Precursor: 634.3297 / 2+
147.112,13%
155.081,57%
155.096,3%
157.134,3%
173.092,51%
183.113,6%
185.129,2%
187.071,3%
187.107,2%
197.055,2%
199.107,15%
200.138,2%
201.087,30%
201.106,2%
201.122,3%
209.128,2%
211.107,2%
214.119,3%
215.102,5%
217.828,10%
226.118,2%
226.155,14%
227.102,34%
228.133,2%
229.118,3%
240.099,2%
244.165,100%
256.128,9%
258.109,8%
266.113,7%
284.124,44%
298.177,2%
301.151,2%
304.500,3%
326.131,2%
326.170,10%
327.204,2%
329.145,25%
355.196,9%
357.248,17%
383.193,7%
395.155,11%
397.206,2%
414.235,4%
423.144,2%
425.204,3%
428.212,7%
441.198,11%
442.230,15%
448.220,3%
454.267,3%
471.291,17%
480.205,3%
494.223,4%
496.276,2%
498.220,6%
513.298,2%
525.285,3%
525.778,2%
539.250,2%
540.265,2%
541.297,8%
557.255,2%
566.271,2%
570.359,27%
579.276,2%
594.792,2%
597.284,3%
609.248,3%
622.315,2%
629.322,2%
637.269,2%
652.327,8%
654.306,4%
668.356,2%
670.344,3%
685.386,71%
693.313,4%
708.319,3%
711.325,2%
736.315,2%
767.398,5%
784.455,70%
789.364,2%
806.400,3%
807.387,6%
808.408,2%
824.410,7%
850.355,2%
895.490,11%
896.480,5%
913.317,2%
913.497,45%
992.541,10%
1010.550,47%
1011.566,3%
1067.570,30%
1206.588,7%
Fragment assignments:
147.112: y(1)
244.165: y(2)
357.248: y(3)
471.291: y(4)
570.359: y(5)
685.386: y(6)
784.455: y(7)
913.497: y(8)
1010.550: y(9)
1067.570: y(10)
201.087: b(2)
258.109: b(3)
226.155: y(2)-H2O
454.267: y(4)-NH3
668.356: y(6)-NH3
895.490: y(8)-H2O
992.541: y(9)-H2O
525.285: y(10)-H2O++
525.778: y(10)-NH3++
240.099: b(3)-H2O
173.092: a(2)
155.081: GP internal
187.071: EG internal
187.107: VD-CO internal
199.107: PE-CO internal
200.138: NL-CO internal
201.122: EV-CO internal
211.107: EV-H2O internal
214.119: VN internal
215.102: VD internal
227.102: PE internal
228.133: NL internal
229.118: EV internal
266.113: EGP-H2O internal
284.124: EGP internal
326.170: PEV internal
327.204: VNL internal
329.145: DVN internal
383.193: GPEV internal
428.212: VDVN internal
441.198: PEVD internal
442.230: DVNL internal
540.265: PEVDV internal
654.306: PEVDVN internal
Peptide call: AEGPEVDVNLPK (confident)
Theoretical neutral mass: 1266.6456 Da; Precursor mass error: -0.6 ppm; Cleavages seen: 10 of 11; Organism: Homo sapiens; Measured neutral mass: 1266.645 Da; Residues the ladder does not order: A1-E2

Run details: The analysed material came from Homo sapiens. Recorded for this sample: material: cells; extract: streptavidin pull-down of biotinylated proteins. Protease for the digest: trypsin. The instrument used was Q Exactive HF. Multiply charged fragments may be listed at their singly charged m/z, since the data were charge-deconvoluted.